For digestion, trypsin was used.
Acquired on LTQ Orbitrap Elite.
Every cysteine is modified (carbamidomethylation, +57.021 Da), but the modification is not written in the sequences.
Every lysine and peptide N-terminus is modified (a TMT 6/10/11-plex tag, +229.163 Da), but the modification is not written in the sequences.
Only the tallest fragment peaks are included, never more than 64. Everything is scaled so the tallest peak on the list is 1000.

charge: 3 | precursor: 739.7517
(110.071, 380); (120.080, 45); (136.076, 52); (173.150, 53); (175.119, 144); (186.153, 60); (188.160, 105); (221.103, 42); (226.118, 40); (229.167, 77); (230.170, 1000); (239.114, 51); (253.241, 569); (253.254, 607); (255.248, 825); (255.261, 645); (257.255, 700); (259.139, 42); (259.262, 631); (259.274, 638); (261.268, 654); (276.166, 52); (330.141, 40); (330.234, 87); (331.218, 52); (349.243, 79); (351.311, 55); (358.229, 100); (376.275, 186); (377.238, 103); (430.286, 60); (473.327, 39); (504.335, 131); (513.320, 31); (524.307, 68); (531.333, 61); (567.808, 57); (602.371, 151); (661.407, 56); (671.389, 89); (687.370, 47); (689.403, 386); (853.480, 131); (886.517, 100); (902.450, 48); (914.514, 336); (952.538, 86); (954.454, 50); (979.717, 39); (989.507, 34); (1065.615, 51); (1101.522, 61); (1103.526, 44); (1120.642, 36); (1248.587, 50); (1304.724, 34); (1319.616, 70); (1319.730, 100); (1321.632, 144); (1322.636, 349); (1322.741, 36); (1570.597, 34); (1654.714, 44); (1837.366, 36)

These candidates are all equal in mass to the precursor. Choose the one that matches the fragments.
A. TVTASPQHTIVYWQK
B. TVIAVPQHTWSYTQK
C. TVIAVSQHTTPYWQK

A fits best.

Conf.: almost certain
Fragment annotation: intact tag at 230.170; b5 at 689.403; imm H at 110.071; b7 at 914.514; y1 at 376.275; b4 at 602.371; y2 at 504.335; y4 at 853.480; a7 at 886.517; b5-18 at 671.389; y5 at 952.538; b3 at 531.333; b2 at 430.286; b9-18(2+) at 567.808; a5 at 661.407; b1 at 331.218; imm Y at 136.076; b3-18 at 513.320